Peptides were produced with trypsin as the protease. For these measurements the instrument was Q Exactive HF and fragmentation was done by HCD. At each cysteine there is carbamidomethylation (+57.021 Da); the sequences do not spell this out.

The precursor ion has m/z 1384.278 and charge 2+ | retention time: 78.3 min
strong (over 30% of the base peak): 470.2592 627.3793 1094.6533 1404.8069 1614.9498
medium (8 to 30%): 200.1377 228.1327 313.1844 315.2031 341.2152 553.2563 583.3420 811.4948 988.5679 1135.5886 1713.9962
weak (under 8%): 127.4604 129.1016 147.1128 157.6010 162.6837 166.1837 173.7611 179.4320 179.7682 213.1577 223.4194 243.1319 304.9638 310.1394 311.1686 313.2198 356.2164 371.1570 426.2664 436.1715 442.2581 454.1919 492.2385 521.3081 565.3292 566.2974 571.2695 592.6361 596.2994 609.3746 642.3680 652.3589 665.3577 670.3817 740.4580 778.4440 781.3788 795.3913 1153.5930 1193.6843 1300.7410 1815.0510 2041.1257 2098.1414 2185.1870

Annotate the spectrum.
147.1128 (y1) | 315.2031 (y3) | 627.3793 (y6) | 740.4580 (y7) | 811.4948 (y8) | 1094.6533 (y11) | 1404.8069 (y14) | 1614.9498 (y16) | 1713.9962 (y17) | 1815.0510 (y18) | 2041.1257 (y20) | 2098.1414 (y21) | 2185.1870 (y22) | 228.1327 (b2) | 341.2152 (b3) | 470.2592 (b4) | 583.3420 (b5) | 670.3817 (b6) | 1153.5930 (b11) | 129.1016 (y1-H2O) | 426.2664 (y4-NH3) | 609.3746 (y6-H2O) | 565.3292 (b5-H2O) | 652.3589 (b6-H2O) | 1135.5886 (b11-H2O) | 200.1377 (a2) | 313.2198 (a3) | 243.1319 (int. LE) | 311.1686 (int. PNV) | 313.1844 (int. PSK) | 356.2164 (int. LLE) | 521.3081 (int. PLPNV)

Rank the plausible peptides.
  NLLEISGPETVPLPNVPSVALPSKPAK [almost certain, 99%]

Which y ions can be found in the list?
y1, y3, y6, y7, y8, y11, y14, y16, y17, y18, y20, y21 and y22.

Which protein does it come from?
Charged multivesicular body protein 4b (Chmp4b, Q9D8B3), residues 179 to 205.